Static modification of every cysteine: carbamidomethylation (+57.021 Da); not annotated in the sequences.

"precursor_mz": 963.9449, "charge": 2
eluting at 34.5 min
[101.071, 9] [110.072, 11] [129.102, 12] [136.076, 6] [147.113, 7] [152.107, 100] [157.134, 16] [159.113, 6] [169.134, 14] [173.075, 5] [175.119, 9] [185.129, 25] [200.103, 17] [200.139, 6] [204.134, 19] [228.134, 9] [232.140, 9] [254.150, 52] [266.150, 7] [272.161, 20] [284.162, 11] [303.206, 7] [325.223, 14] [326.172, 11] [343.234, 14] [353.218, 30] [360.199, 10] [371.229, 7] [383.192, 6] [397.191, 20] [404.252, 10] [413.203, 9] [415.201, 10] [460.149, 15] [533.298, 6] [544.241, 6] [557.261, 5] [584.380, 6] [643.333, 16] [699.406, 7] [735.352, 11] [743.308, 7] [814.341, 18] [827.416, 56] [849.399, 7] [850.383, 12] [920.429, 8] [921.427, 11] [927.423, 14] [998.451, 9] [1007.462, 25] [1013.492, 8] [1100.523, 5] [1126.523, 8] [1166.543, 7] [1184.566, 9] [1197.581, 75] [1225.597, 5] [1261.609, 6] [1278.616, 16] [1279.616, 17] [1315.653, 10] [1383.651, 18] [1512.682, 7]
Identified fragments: 175.119 y1 +R, 232.140 y2 +G, 360.199 y4 +GA, 643.333 y6 +PW, 827.416 y8 +PS, 1013.492 y9 +W, 1100.523 y10 +S, 1197.581 y11 +P, 1383.651 y13 +GE, 1512.682 y14 +E, 415.201 b3 +MSK[Crotonyl], 544.241 b4 +E, 397.191 b3-H2O, 383.192 K[Crotonyl]EG internal, 413.203 SK[Crotonyl]E internal
Proposed peptide: MSK[Crotonyl]EGEPSWPSPWGAGR
Match confidence: probable, 90%
Modified residues: crotonylation on K3
Formula: C86H123N23O26S
Cleavages seen: 10 of 16
Source protein: Cysteine--tRNA ligase (cysS, Q8XCT9)
Residues: 186-202
Species: Escherichia coli
Precursor neutral mass: 1925.875 Da

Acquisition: Sample: Escherichia coli. Peptides were produced with trypsin as the protease. Precursors were fragmented using HCD; instrument: Q Exactive.